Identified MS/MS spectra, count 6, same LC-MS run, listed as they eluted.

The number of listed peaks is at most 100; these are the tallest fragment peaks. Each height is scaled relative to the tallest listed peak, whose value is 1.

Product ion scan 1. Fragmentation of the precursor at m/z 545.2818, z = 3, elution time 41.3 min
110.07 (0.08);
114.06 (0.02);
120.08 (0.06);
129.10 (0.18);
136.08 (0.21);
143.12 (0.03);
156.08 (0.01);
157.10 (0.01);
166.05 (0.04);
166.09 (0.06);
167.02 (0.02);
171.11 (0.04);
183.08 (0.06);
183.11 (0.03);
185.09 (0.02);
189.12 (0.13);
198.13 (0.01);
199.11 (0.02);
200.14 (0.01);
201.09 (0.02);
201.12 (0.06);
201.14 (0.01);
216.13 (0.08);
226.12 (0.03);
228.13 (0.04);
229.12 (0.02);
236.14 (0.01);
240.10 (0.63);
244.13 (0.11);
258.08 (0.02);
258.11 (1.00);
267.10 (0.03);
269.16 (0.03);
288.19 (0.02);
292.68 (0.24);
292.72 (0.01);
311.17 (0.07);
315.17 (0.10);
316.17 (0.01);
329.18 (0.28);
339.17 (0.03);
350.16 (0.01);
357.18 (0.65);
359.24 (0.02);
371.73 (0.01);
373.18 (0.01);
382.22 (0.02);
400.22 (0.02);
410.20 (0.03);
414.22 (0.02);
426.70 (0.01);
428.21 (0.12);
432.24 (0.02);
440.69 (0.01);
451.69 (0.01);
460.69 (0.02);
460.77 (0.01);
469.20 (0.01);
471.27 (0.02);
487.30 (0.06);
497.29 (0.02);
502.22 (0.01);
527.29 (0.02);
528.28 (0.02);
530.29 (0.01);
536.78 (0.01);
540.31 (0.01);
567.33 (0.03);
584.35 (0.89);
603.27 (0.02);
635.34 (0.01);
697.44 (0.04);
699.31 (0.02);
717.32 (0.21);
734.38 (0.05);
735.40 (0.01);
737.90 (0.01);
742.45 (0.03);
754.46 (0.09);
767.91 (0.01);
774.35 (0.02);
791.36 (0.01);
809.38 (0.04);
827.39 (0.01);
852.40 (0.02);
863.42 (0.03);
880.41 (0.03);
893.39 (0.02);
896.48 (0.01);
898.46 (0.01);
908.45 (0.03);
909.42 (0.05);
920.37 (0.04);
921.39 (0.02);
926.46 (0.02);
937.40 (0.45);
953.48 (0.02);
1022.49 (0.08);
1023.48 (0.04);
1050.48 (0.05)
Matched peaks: 136.08: immonium Y, 292.68: y5²⁺, 350.16: b6-H2O²⁺, 359.24: y3, 373.18: b3, 382.22: PQR internal, 440.69: b7²⁺, 460.69: b8-NH3²⁺, 469.20: b8²⁺, 487.30: y4, 502.22: b4, 567.33: y5-NH3, 584.35: y5, 603.27: b5, 697.44: y6, 699.31: b6-H2O, 717.32: b6, 754.46: y7, 920.37: b8-NH3, 937.40: b8, 1022.49: a9, 1050.48: b9
Assignment: TRDETNYGIPQRAL
Reliability: 99%

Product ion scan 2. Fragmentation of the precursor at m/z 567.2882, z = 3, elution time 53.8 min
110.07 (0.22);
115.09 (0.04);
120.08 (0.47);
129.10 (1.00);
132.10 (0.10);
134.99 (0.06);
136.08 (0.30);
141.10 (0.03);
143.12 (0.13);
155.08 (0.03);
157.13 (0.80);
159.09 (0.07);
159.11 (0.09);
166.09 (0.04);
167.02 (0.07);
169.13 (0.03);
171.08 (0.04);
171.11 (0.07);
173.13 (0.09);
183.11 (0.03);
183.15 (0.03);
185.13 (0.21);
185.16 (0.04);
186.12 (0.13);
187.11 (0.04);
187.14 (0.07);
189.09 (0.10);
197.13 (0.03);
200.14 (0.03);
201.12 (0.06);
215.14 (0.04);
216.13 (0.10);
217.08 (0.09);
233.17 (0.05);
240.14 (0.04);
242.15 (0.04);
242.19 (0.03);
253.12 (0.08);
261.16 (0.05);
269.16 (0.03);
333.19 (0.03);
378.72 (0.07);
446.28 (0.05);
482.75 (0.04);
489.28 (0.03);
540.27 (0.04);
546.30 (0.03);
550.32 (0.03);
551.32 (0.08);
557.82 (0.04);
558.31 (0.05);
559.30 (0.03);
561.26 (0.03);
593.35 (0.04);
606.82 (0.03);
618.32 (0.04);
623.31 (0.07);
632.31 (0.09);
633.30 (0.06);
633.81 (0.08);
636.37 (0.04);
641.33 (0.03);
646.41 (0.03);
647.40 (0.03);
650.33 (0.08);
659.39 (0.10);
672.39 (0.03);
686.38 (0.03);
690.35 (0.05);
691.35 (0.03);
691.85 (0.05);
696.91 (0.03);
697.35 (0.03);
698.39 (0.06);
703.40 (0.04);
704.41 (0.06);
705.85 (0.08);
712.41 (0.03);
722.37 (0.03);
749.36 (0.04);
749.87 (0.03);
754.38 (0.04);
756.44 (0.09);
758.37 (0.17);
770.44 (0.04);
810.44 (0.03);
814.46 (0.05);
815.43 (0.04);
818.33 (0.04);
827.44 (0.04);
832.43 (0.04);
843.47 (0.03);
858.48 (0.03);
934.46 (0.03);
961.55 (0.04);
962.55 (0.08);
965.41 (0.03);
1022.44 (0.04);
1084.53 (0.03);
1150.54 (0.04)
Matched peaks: 120.08: immonium F, 157.13: a2, 185.13: b2, 253.12: y2, 333.19: FGK internal, 446.28: FGKL internal, 551.32: y5, 606.82: y10²⁺, 641.33: y11-H2O²⁺, 650.33: y11²⁺, 698.39: y6, 705.85: y12-H2O²⁺, 758.37: y13²⁺, 827.44: y7, 1084.53: y9
Assignment: ALSESKEQEFGKLFS
Reliability: 99%

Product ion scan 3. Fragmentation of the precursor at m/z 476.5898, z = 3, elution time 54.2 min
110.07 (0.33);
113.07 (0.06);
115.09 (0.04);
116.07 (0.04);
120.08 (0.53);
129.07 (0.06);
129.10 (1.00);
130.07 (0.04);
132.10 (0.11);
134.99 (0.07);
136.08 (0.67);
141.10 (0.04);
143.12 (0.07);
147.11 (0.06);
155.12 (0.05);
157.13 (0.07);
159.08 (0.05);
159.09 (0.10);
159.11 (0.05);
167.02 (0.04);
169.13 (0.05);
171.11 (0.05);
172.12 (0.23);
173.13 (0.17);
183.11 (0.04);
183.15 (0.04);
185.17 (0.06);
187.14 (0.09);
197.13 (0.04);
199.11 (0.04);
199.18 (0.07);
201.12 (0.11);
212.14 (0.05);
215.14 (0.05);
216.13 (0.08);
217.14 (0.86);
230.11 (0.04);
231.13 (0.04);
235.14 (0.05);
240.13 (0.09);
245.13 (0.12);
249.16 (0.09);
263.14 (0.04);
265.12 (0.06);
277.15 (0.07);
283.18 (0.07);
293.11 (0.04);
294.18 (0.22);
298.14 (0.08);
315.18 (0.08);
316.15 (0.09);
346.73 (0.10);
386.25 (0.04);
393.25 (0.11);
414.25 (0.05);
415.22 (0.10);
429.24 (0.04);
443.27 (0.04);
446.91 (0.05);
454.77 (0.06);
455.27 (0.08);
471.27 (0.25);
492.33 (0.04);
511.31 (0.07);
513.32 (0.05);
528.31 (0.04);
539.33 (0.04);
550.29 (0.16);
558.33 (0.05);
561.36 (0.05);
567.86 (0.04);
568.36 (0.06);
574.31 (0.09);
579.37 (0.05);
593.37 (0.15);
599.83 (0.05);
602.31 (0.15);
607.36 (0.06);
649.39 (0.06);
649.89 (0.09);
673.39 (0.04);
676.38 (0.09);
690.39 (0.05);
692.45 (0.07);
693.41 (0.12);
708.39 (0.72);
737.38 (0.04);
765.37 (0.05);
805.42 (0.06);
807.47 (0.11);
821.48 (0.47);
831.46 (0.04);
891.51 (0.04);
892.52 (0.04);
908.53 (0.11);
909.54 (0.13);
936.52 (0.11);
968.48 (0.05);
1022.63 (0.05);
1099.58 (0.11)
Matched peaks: 129.07: b2, 132.10: y1, 136.08: immonium Y, 230.11: b3, 346.73: y5²⁺, 550.29: y8²⁺, 561.36: y4-H2O, 579.37: y4, 599.83: y9²⁺, 692.45: y5, 807.47: y6, 936.52: y7, 1099.58: y8
Assignment: AGTVYEDLRYKL
Reliability: 90%
Apparently also in the isolation window: MLDTVVFK/2 at m/z 476.76, with 147.11: y1, 245.13: b2, 294.18: y2, 393.25: y3, 593.37: y5, 708.39: y6, 821.48: y7

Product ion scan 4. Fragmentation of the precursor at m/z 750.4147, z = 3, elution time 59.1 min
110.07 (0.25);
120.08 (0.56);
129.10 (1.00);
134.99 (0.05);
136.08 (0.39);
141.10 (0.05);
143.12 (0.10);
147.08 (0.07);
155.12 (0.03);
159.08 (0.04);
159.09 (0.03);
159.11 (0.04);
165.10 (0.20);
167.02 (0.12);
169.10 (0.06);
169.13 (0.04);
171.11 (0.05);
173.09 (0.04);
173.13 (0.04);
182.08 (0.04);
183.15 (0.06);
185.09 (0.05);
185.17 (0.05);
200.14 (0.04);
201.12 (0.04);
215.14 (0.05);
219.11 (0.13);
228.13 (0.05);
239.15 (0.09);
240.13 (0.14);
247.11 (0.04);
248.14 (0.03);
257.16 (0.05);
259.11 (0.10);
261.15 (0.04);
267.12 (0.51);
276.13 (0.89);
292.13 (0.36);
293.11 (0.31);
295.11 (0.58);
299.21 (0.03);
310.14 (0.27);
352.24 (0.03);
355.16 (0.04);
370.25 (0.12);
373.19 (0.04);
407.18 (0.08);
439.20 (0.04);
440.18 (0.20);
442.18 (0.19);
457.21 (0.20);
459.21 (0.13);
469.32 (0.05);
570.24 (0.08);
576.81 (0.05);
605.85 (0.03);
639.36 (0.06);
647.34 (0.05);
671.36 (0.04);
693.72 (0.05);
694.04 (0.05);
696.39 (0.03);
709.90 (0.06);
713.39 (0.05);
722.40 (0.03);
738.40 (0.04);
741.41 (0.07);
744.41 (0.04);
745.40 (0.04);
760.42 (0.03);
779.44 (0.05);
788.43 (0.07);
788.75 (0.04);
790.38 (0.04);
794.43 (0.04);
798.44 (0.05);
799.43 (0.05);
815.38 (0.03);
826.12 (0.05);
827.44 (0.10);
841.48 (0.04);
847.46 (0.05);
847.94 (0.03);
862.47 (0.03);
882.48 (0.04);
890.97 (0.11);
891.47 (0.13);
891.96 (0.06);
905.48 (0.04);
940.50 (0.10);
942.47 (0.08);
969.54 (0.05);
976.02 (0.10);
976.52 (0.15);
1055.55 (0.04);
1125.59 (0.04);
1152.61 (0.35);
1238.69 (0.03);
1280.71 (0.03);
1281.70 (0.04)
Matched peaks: 136.08: immonium Y, 141.10: b3-H2O²⁺, 143.12: a2, 171.11: b2, 228.13: y2-H2O, 299.21: b3, 352.24: b4-H2O, 370.25: b4, 469.32: b5, 576.81: y9²⁺, 693.72: y18³⁺, 744.41: prec-H2O³⁺, 827.44: y6, 841.48: b9, 890.97: y15²⁺, 891.47: y15²⁺ iso1, 940.50: y16²⁺, 942.47: y7, 969.54: b10, 976.02: y17²⁺, 976.52: y17²⁺ iso1, 1055.55: y8, 1152.61: y9, 1280.71: y10, 1281.70: y10 iso1
Assignment: GLKAVGESVQKPLDYYRVNL
Reliability: 99%

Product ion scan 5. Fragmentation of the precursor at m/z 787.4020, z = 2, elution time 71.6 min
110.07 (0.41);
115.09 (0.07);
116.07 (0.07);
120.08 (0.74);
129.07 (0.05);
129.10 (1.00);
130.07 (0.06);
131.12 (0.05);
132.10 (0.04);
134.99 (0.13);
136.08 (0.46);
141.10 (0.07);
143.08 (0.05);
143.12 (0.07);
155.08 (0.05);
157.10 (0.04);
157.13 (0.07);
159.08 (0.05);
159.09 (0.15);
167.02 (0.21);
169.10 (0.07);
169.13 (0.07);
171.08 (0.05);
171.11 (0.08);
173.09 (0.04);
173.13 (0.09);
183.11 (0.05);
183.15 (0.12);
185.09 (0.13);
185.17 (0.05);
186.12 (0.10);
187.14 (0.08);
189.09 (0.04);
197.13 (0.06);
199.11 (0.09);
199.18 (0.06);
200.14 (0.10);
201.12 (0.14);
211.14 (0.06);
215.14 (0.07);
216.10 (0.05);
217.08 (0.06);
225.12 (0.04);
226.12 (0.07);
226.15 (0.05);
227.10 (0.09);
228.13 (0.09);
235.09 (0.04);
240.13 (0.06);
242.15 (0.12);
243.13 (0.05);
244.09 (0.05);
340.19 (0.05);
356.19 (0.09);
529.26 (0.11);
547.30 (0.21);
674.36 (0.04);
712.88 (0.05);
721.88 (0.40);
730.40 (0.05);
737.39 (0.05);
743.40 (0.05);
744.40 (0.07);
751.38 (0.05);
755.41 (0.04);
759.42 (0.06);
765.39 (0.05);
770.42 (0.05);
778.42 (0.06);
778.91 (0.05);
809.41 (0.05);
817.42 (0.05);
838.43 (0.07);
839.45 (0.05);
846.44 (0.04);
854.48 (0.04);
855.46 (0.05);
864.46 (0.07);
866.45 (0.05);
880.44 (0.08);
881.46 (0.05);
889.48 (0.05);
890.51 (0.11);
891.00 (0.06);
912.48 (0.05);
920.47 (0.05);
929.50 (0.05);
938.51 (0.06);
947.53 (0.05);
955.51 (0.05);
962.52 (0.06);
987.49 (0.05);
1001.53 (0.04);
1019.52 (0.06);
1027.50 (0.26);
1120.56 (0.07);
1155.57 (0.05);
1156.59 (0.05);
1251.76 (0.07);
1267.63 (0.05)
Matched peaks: 115.09: a2, 120.08: immonium F, 143.08: b2, 547.30: y4, 712.88: b12²⁺, 765.39: b7, 778.91: prec-NH3²⁺, 809.41: y6, 880.44: y7, 912.48: b8, 1019.52: y8-NH3, 1027.50: b9, 1120.56: y9-NH3, 1155.57: b10, 1267.63: y10-NH3
Assignment: AAFFTRAFDQIRM
Reliability: 90%
Runners-up: AAFFTRAFDQLRM, 5%

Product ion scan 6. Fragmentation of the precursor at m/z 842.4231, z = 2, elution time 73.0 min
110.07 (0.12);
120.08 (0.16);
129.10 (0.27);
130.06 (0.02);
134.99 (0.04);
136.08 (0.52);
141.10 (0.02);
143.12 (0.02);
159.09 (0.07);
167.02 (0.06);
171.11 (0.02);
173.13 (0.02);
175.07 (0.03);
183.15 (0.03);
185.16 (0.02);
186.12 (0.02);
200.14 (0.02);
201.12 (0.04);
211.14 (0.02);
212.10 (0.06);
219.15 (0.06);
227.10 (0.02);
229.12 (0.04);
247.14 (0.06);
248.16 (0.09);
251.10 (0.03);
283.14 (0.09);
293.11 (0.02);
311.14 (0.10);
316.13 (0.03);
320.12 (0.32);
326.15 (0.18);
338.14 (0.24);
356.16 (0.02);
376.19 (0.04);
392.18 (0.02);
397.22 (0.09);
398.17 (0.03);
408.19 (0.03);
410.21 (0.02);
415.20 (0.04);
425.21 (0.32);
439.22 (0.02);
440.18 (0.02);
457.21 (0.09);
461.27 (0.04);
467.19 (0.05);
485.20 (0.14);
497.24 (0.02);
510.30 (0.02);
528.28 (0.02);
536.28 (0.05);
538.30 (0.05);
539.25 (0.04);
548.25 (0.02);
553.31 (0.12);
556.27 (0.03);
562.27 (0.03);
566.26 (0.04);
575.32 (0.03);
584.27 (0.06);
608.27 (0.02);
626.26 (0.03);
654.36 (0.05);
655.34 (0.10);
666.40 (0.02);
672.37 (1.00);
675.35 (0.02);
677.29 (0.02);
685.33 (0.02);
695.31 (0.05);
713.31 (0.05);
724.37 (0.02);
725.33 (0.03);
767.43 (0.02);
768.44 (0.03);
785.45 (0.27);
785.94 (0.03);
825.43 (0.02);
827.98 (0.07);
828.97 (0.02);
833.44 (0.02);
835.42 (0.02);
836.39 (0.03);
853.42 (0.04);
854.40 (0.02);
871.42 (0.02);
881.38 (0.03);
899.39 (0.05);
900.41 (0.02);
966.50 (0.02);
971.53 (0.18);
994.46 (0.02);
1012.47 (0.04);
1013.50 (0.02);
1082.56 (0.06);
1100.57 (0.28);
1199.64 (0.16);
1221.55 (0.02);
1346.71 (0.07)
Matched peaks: 120.08: immonium F, 136.08: immonium Y, 159.09: immonium W, 175.07: b2, 183.15: IP-CO internal, 201.12: VE-CO internal, 211.14: IP internal, 212.10: PN internal, 219.15: FV-CO internal, 229.12: VE internal, 247.14: FV internal, 248.16: y2, 251.10: SY internal, 283.14: YF-CO internal, 311.14: YF internal, 316.13: EW internal, 320.12: b3-H2O, 326.15: PNN internal, 338.14: b3, 376.19: FVE internal, 397.22: WIP internal, 410.21: YFV internal, 415.20: VEW internal, 425.21: PNNV internal, 457.21: a4, 461.27: y4, 467.19: b4-H2O, 485.20: b4, 497.24: SYFV internal, 528.28: VEWI internal, 539.25: YFVE internal, 553.31: PNNVK internal, 556.27: a5, 562.27: FVEW internal, 566.26: b5-H2O, 575.32: y5, 584.27: b5, 654.36: y6-H2O, 655.34: y6-NH3, 672.37: y6, 695.31: b6-H2O, 713.31: b6, 767.43: y7-H2O, 785.45: y7, 881.38: b7-H2O, 899.39: b7, 971.53: y8, 994.46: b8-H2O, 1012.47: b8, 1082.56: y9-H2O, 1100.57: y9, 1199.64: y10, 1346.71: y11
Assignment: SSYFVEWIPNNVKT
Reliability: 99%

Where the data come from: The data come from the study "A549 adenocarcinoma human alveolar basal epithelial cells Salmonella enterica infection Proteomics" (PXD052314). Organisms in this study: Escherichia coli and Homo sapiens. Recorded for this sample: strain: A549; material: cells. These peptides were analyzed without prior protease digestion. Fragmentation was carried out by HCD, with Orbitrap Exploris 480 as the instrument.